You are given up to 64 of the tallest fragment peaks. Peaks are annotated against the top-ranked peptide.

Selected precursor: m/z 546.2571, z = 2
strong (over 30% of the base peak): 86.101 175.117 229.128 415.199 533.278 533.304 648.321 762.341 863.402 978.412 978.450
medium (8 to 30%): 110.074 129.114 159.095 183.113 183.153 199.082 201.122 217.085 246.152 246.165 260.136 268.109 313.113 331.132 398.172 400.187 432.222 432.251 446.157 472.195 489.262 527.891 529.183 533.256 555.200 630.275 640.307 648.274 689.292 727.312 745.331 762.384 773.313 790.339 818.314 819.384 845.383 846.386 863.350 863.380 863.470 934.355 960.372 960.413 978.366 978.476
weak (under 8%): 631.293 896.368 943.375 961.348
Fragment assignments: 175.117: y1, 246.152: y2, 432.222: y3, 533.278: y4, 762.341: y6, 863.402: y7, 978.412: y8, 229.128: y2-NH3, 415.199: y3-NH3, 745.331: y6-NH3, 845.383: y7-H2O, 960.413: y8-H2O, 201.122: a2
Interpretation: IDTNDTWAR (99%)
Intensity explained: 34%; Bond coverage: 7 of 8; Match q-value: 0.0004; Observed mass: 1090.500 Da; Order not shown by the fragments: N4-D5

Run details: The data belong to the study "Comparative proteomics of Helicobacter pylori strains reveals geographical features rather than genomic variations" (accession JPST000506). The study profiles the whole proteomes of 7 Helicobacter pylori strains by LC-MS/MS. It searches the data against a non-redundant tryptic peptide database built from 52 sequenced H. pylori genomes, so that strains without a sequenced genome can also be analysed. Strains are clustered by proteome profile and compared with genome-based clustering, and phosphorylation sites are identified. Sample conditions: organism: Helicobacter pylori. Digestion was done with trypsin.